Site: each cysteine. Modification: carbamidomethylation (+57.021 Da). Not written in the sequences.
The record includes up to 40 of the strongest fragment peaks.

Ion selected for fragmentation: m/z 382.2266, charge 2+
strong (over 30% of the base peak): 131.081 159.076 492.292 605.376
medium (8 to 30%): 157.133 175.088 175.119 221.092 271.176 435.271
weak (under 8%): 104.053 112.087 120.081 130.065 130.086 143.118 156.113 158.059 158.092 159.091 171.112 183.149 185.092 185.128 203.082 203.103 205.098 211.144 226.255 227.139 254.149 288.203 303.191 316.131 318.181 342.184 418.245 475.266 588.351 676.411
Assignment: SALGFLR, 95% / SAIGFLR, 5%
The I/L forms fit the peaks equally well.
Mods: none | Calculated mass: 762.4388 Da | Explained intensity: 87% | Bond coverage: 6 of 6 | Precursor neutral mass: 762.439 Da | Order taken from the database: none
Interpreted peaks for the first candidate: 112.087: imm(R-NH3) | 120.081: imm(F) | 131.081: a2 | 143.118: internal LG-CO | 157.133: internal AL-CO | 158.092: y1-NH3 | 159.076: b2 | 171.112: internal LG | 175.119: y1 | 185.128: internal AL | 205.098: internal GF | 254.149: b3-H2O | 271.176: y2-NH3 | 288.203: y2 | 303.191: y5++ | 318.181: internal LGF | 418.245: y3-NH3 | 435.271: y3 | 475.266: y4-NH3 | 492.292: y4 | 588.351: y5-NH3 | 605.376: y5 | 676.411: y6

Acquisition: Proteins were cut into peptides with trypsin. The mass spectrometer was Orbitrap Exploris 480.